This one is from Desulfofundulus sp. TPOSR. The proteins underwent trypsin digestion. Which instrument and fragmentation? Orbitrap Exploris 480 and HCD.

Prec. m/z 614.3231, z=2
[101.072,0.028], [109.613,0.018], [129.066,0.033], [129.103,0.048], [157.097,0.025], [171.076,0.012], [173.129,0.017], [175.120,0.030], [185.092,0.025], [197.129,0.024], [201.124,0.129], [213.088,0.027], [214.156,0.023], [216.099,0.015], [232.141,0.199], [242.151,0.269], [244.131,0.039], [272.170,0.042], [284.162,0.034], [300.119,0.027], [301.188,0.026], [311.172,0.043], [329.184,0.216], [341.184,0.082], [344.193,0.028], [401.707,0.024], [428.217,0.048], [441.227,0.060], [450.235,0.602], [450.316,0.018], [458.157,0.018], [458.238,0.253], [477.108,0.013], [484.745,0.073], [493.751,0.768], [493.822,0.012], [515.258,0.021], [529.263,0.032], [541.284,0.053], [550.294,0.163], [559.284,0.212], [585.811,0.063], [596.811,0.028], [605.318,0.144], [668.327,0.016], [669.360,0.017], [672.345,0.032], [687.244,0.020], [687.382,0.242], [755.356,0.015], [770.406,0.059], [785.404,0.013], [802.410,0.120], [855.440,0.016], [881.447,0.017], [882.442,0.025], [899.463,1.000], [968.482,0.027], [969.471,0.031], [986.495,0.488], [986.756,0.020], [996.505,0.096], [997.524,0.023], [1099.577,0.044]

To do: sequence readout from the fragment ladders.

Precursor m/z 614.3231 at 2+ works out to 1226.632 Da neutral mass.

The y ions, taken from the C-terminus, build up from water plus a proton (19.018):
y1 175.120: +156.102 = R
y2 232.141: +57.021 = G
y4 458.238: +226.097 = possibly E + P (order not shown)
y5 559.284: +101.046 = T
y6 687.382: +128.098 = K
y7 802.410: +115.028 = D
y8 899.463: +97.053 = P
y9 986.495: +87.032 = S
y10 1099.577: +113.082 = L/I
Delta mass, final y ion to intact peptide (MH+): 128.06 = possibly Q, or A + G (order not shown)

Starting from a proton (1.007), the b series reads from the N-terminus:
b(n) 129.066: +128.059 = possibly Q, or A + G (order not shown)
b(n) 242.151: +113.085 = L/I
b(n) 329.184: +87.033 = S
b(n) 669.360: +340.176 = residues left unassigned
b(n) 770.406: +101.046 = T
b(n) 996.505: +226.099 = possibly E + P (order not shown)
From the final b ion to the full peptide (MH+, water subtracted): 213.12 = possibly G + R, or N + V (order not shown)

Putting the steps together: <128.059>LSPDKT<226.099>GR. This is not a full sequence. L stands for leucine or isoleucine, which have the same mass.

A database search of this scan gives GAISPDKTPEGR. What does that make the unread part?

The gap of 128.059 is GA, calculated 128.059.
The gap of 226.099 is PE, calculated 226.095.
Calculated mass 1226.626 Da; observed 1226.632 Da.

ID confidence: almost certain, 99%
Marked peaks:
| m/z | ion |
|---|---|
| 101.07 | a2 |
| 129.07 | b2 |
| 157.10 | internal-SP-CO |
| 173.13 | internal-IS-CO |
| 175.12 | y1 |
| 185.09 | internal-SP |
| 201.12 | internal-IS |
| 213.09 | internal-PD |
| 214.16 | a3 |
| 232.14 | y2 |
| 242.15 | b3 |
| 244.13 | internal-DK |
| 300.12 | internal-SPD |
| 301.19 | a4 |
| 311.17 | b4-H2O |
| 329.18 | b4 |
| 341.18 | internal-PDK |
| 344.19 | y6++ |
| 401.71 | y7++ |
| 428.22 | internal-SPDK |
| 441.23 | y8-H2O++ |
| 450.24 | y8++ |
| 458.24 | y4 |
| 484.75 | y9-H2O++ |
| 493.75 | y9++ |
| 550.29 | y10++ |
| 559.28 | y5 |
| 585.81 | y11++ |
| 605.32 | parent-H2O++ |
| 668.33 | internal-PDKTPE |
| 669.36 | b7 |
| 687.38 | y6 |
| 770.41 | b8 |
| 802.41 | y7 |
| 881.45 | y8-H2O |
| 882.44 | y8-NH3 |
| 899.46 | y8 |
| 968.48 | y9-H2O |
| 969.47 | y9-NH3 |
| 986.50 | y9 |
| 996.51 | b10 |
| 1099.58 | y10 |